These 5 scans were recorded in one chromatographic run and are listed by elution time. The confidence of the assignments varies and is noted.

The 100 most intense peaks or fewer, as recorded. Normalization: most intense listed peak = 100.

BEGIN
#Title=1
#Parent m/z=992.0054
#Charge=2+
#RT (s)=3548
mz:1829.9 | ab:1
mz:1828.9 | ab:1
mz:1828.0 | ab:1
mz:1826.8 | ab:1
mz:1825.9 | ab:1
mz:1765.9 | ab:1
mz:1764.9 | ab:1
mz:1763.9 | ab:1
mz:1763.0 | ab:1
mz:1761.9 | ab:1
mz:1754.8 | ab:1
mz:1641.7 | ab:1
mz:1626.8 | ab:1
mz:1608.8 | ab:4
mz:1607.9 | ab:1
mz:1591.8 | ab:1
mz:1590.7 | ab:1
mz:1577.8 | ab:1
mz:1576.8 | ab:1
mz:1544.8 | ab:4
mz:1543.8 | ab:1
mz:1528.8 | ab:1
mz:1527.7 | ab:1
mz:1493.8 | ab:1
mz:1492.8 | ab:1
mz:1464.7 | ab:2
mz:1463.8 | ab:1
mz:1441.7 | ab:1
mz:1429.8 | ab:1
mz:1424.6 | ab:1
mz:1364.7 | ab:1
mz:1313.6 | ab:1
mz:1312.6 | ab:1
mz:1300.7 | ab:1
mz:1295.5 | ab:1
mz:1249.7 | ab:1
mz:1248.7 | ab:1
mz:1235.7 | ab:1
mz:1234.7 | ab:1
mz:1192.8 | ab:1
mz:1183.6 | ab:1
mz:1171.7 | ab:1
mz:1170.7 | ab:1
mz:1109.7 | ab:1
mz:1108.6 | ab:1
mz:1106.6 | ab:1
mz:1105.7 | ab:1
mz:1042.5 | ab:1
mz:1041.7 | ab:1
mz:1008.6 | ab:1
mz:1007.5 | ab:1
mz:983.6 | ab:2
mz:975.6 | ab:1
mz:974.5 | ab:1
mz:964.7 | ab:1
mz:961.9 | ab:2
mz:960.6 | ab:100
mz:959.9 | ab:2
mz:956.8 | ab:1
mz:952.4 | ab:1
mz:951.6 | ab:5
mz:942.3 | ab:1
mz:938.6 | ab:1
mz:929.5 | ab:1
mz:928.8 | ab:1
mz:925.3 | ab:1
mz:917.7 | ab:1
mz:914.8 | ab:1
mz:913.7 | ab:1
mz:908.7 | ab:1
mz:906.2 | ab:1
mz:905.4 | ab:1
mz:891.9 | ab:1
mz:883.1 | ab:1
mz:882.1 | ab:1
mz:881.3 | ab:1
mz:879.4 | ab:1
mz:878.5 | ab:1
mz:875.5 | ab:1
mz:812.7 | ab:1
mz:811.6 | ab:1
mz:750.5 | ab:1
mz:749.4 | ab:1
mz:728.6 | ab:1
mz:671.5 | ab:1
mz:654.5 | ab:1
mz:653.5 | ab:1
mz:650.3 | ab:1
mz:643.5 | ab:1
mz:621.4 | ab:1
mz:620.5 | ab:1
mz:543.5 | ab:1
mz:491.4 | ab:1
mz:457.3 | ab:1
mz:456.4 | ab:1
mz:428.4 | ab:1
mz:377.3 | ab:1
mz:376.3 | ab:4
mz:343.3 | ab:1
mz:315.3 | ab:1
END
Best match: [+229.1629]-LLSQGM[+15.9949]TEEEEDK[+229.1629], 0.90
Modifications: a TMT 6/10/11-plex tag on the N-terminus, oxidation on M6 and a TMT 6/10/11-plex tag on K13 | Chemical formula: C77[13C]8H141N17[15N]2O32S | Cleavages seen: 1 of 12 | Protein: Phosphoinositide 3-kinase regulatory subunit 4 (PIK3R4, Q99570) | Location: 774-786 | Order not shown by the fragments: L1-D12
Peak identities:
mz,ion
376.3,y1
377.3,y1 M+1

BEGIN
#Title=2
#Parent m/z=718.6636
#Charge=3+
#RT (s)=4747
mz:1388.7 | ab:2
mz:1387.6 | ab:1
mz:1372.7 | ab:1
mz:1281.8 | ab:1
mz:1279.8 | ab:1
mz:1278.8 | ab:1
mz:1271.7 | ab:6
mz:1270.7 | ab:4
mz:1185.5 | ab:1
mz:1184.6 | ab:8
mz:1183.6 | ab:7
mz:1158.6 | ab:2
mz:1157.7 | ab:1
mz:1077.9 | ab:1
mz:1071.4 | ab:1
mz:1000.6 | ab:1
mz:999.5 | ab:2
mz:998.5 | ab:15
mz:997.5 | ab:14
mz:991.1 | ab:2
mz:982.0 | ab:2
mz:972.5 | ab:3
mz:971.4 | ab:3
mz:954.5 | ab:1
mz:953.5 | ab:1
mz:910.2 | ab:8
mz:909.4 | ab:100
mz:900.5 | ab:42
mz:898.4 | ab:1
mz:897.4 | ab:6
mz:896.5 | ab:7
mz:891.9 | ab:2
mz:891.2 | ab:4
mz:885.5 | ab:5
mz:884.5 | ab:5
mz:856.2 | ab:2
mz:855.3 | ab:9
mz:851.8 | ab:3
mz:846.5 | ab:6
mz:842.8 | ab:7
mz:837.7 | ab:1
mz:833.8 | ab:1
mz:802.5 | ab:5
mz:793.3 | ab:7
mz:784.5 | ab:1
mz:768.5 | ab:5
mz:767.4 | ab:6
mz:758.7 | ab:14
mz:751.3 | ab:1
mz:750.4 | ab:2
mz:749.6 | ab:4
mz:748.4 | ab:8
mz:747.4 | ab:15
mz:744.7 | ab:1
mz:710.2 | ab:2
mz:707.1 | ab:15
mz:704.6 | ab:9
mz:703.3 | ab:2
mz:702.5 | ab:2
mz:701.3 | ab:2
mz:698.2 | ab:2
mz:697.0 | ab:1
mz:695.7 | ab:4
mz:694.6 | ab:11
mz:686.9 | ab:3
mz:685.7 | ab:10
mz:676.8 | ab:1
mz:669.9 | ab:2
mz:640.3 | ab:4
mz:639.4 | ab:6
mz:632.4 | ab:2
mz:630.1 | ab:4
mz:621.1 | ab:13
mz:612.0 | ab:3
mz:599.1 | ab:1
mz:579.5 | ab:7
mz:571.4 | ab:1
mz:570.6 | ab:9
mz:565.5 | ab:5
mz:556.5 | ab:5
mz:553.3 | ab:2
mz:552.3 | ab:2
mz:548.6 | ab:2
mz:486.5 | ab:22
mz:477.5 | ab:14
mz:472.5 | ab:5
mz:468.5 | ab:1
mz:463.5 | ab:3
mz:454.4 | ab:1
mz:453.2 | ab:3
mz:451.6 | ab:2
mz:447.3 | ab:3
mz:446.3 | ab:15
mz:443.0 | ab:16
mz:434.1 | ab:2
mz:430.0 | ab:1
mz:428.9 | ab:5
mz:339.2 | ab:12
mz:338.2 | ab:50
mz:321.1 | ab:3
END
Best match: [+229.1629]-TDWDHSWTEQSVDYR, 0.99
Modifications: a TMT 6/10/11-plex tag on the N-terminus | Chemical formula: C92[13C]4H133N24[15N]O32 | Cleavages seen: 10 of 14 | Protein: Cytokine receptor common subunit gamma (IL2RG, P31785) | Location: 191-205 | Order not shown by the fragments: T1-D2, W3-D4, S11-V12, Y14-R15
Peak identities:
mz,ion
338.2,y2
443.0,b5++
446.3,b2
447.3,b2 M+1
453.2,y3
477.5,b6-H2O++
486.5,b6++
570.6,y13+++ or b7-H2O++
579.5,b7++
639.4,y5
694.6,b9++
704.6,y11++
747.4,b4
748.4,b4 M+1
758.7,b10++
767.4,y6
855.3,y13++
884.5,b5
896.5,y7
909.4,b13++
971.4,b6
997.5,y8
1183.6,y9
1270.7,y10

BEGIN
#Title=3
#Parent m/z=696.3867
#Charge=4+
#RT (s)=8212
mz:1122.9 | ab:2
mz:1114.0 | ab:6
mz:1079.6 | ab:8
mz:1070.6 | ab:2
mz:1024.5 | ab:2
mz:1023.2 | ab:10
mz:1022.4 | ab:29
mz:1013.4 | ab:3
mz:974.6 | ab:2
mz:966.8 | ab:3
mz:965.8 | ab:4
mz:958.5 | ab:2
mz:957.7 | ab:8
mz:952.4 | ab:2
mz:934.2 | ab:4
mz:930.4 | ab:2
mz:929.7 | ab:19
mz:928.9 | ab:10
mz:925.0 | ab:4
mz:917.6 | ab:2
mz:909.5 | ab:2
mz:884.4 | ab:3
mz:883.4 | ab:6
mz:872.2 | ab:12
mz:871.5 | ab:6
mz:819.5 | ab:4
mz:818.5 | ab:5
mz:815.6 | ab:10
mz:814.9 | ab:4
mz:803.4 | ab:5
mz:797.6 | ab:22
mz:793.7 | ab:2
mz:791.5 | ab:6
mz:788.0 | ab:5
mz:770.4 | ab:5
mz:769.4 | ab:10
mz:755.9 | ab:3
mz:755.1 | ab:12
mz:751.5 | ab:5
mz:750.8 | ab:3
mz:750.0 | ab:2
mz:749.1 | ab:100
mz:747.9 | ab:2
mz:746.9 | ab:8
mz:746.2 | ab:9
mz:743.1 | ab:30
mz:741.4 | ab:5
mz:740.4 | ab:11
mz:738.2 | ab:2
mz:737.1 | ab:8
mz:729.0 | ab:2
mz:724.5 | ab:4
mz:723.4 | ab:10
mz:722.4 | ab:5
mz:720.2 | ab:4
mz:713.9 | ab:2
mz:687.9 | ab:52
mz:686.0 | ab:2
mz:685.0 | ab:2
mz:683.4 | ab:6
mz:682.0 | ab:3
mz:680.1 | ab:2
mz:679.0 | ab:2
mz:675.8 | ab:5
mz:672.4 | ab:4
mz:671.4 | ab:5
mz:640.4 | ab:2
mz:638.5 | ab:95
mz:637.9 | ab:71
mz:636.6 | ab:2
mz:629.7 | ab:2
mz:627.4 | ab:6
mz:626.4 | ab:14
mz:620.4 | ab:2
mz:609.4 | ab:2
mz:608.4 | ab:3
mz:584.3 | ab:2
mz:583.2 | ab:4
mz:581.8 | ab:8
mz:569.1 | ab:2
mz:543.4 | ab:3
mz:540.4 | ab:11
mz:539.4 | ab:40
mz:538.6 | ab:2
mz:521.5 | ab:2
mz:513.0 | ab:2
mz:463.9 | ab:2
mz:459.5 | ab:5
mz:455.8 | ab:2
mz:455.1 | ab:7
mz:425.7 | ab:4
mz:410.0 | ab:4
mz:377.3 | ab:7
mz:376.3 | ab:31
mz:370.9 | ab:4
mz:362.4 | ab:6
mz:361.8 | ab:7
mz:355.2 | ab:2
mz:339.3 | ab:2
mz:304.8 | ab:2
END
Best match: [+229.1629]-ALEQFVK[+229.1629]PEQLDGENSYK[+229.1629], 0.99
Modifications: a TMT 6/10/11-plex tag on the N-terminus, a TMT 6/10/11-plex tag on K7 and a TMT 6/10/11-plex tag on K18 | Chemical formula: C117[13C]12H203N26[15N]3O38 | Cleavages seen: 11 of 17 | Protein: Ubiquitin carboxyl-terminal hydrolase 42 (USP42, Q9H9J4) | Location: 273-290 | Order not shown by the fragments: A1-E3, P8-D12
Peak identities:
mz,ion
376.3,y1
377.3,y1 M+1
539.4,y2
540.4,y2 M+1
543.4,b3
608.4,y3-H2O
626.4,y3
627.4,y3 M+1
637.9,b7++
671.4,b4
722.4,y4-H2O
723.4,y4-NH3
724.5,y4-NH3 M+1
740.4,y4
741.4,y4 M+1
746.2,y11-H2O++
755.1,y11++
818.5,b5
917.6,b6
928.9,b12++
957.7,b13++
1022.4,b14++

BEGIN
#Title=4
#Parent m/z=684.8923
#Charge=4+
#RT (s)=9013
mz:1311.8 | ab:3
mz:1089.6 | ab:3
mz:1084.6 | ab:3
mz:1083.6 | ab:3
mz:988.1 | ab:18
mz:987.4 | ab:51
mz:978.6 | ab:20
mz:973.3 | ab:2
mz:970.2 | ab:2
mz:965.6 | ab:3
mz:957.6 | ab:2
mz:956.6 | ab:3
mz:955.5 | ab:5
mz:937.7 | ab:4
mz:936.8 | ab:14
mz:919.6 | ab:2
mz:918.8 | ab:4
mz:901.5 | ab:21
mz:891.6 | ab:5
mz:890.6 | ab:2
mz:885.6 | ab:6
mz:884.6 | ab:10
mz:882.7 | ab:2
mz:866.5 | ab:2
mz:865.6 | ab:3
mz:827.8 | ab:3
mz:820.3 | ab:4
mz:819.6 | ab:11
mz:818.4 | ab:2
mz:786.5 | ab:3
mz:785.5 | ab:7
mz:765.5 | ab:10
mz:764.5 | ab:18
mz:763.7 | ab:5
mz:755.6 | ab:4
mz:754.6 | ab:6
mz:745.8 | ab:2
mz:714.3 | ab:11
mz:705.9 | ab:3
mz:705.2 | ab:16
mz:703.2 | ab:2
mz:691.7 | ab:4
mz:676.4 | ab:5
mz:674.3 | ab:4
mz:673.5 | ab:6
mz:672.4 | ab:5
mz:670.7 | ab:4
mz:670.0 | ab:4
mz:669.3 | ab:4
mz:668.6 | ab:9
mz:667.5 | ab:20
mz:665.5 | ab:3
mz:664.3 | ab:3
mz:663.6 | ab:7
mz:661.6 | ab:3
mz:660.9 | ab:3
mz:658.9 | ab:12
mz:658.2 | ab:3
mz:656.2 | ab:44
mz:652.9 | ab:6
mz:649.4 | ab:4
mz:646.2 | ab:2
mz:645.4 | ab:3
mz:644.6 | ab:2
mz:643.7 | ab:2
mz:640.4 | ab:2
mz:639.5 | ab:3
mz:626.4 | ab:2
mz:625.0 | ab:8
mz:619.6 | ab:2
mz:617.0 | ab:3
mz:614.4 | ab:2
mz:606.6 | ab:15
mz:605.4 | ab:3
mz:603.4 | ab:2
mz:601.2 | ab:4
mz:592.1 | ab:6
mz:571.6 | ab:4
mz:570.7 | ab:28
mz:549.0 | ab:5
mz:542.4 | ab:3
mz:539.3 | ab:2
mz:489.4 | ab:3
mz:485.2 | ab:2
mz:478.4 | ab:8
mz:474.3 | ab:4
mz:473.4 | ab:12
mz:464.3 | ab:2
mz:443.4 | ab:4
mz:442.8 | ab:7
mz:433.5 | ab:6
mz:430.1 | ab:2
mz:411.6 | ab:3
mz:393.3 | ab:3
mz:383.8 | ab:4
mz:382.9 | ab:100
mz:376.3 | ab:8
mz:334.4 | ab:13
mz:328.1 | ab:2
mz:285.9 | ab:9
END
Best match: [+229.1629]-INSQLVAQQVAQQYATPPPPK[+229.1629], 0.99
Modifications: a TMT 6/10/11-plex tag on the N-terminus and a TMT 6/10/11-plex tag on K21 | Chemical formula: C118[13C]8H204N30[15N]2O35 | Cleavages seen: 14 of 20 | Protein: RING1 and YY1-binding protein (RYBP, Q8N488) | Location: 57-77 | Order not shown by the fragments: I1-Q4, A11-Q13
Peak identities:
mz,ion
285.9,y3++
334.4,y4++
376.3,y1
382.9,y5++
473.4,y2
474.3,y2 M+1
478.4,b7++
606.6,b9++
656.2,b10++
667.5,y4
668.6,y4 M+1
672.4,b4
705.2,y11-H2O++
714.3,y11++
763.7,y12++
764.5,y5
765.5,y5 M+1
785.5,b5
786.5,b5 M+1
819.6,b13++
865.6,y6
884.6,b6
885.6,b6 M+1
891.6,y14++
901.5,b14++
936.8,b15++
955.5,b7
956.6,b7 M+1
987.4,b16++

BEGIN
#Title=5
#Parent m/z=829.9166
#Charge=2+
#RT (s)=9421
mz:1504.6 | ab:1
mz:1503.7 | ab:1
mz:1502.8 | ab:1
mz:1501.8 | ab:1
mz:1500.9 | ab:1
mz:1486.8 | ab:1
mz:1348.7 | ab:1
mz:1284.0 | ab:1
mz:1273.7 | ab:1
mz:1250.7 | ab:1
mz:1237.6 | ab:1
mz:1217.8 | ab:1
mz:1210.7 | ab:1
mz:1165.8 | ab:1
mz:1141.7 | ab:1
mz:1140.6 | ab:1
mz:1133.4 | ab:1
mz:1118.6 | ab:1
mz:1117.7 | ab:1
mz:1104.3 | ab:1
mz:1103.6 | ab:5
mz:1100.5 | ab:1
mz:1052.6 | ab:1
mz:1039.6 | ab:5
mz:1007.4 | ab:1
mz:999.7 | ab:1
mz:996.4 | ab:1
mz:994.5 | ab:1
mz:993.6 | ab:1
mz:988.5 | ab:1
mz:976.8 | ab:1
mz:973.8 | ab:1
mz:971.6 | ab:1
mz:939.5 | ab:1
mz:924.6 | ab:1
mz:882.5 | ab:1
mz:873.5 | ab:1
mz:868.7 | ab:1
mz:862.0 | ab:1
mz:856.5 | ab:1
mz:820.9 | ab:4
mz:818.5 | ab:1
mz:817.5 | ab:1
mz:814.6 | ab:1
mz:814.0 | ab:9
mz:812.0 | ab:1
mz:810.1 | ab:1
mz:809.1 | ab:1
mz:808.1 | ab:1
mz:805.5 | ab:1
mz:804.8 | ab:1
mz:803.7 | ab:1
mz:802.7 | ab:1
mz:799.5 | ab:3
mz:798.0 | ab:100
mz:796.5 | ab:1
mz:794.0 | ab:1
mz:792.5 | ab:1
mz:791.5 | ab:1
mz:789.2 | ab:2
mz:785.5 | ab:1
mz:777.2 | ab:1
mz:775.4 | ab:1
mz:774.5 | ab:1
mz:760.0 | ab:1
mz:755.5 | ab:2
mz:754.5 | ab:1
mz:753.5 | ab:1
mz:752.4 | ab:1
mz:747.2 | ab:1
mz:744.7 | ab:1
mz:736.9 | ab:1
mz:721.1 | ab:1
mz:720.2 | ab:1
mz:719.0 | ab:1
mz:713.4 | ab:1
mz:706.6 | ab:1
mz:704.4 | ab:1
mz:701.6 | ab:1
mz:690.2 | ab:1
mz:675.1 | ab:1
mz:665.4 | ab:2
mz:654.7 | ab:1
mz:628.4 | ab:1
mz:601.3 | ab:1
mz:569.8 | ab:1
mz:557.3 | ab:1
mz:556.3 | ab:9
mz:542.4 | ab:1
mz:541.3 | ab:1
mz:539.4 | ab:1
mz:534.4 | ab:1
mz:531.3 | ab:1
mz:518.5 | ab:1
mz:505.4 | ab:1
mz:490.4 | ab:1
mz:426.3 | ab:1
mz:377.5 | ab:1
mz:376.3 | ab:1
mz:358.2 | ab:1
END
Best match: [+229.1629]-QC[+57.0215]M[+15.9949]PLLDFSFR, 0.60
Peak identities:
mz,ion
556.3,y4
557.3,y4 M+1
820.9,precursor-H2O++
1103.6,b7

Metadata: Biological source: Homo sapiens. Sample details: run type: fraction series; strain: Jurkat; material: cells; health: T-cell acute lymphoblastic leukemia cell line; time: 4 hours; tmt channels: vehicle (DMSO) x3, ALV1 1 µM, ALV2 1 µM; fraction: 24. Enzyme: trypsin. For these measurements the instrument was Orbitrap Fusion Lumos and fragmentation was done by CID. MS2 resolution: low (0.5 m/z tolerance).